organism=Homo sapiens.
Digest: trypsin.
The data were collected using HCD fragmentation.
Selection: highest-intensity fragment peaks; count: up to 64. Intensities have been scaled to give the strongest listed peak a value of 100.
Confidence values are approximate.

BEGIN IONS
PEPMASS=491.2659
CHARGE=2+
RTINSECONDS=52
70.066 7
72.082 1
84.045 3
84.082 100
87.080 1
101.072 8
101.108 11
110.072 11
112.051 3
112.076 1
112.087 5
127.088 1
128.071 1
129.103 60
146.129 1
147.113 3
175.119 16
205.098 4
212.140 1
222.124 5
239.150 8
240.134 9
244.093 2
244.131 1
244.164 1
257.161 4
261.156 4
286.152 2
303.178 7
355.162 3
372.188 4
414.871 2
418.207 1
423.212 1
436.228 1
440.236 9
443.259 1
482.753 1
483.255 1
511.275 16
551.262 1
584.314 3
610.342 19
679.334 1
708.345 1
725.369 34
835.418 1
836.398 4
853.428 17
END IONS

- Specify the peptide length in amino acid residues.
  8 residues.

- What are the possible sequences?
  KQDVAHQR
Chance of being right: 99%

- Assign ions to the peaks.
  y1 +R at 175.119, y2 +Q at 303.178, y3 +H at 440.236, y4 +A at 511.275, y5 +V at 610.342, y6 +D at 725.369, y7 +Q at 853.428, b2 +KQ at 257.161, b3 +D at 372.188, y2-NH3 at 286.152, y3-NH3 at 423.212, y6-NH3 at 708.345, y7-H2O at 835.418, y7-NH3 at 836.398, b2-H2O at 239.150, b2-NH3 at 240.134, b3-NH3 at 355.162, a1 at 101.108, precursor-NH3 2+ at 482.753, internal QD at 244.093, internal VAHQ at 436.228, immonium V at 72.082, immonium Q-NH3 at 84.045, immonium K-NH3 at 84.082, immonium Q at 101.072, immonium H at 110.072, immonium R-NH3 at 112.087, precursor-NH3 2+ M+1 at 483.255

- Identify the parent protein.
  Serine/threonine-protein kinase ATR (ATR, Q13535), residues 961 to 968.

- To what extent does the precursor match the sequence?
  A theoretical m/z of 491.2649 puts the error at +2.1 ppm.

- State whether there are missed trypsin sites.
  After K1; 1 in total.